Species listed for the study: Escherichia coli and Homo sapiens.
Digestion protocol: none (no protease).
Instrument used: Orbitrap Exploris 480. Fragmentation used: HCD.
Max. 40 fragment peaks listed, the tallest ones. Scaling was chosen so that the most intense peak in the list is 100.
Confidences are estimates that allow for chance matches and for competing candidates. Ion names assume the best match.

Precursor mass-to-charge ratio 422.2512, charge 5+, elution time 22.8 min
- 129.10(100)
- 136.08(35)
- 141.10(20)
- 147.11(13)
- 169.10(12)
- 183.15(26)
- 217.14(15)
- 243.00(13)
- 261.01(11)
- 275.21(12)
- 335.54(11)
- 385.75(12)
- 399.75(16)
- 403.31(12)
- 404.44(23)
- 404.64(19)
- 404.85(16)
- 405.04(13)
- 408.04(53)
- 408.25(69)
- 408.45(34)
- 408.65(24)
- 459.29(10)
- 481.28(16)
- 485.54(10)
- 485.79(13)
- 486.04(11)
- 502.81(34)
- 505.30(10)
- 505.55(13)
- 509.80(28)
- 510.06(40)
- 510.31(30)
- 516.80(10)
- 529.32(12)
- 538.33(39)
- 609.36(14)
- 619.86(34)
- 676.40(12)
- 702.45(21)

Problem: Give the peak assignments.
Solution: {"y1-H2O": 129.10, "y18 5+ isotope": 408.25, "y18 5+": 408.04, "y10 2+": 538.33, "Imm-Y": 136.08, "y18 5+ 2nd isotope": 408.45, "y9 2+": 502.81, "y11 2+": 619.86, "y18 5+ 3rd isotope": 408.65, "y6": 702.45, "a2": 141.10, "y16 3+": 609.36, "y1": 147.11, "y12 2+": 676.40, "y2": 275.21, "b2": 169.10, "y3": 403.31, "y10-H2O 2+": 529.32, "y9 3+": 335.54, "b9 2+": 516.80, "y8 2+": 459.29}

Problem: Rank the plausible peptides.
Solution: APLKSKMIYASSKDAIKKK
Estimated probability: 0.99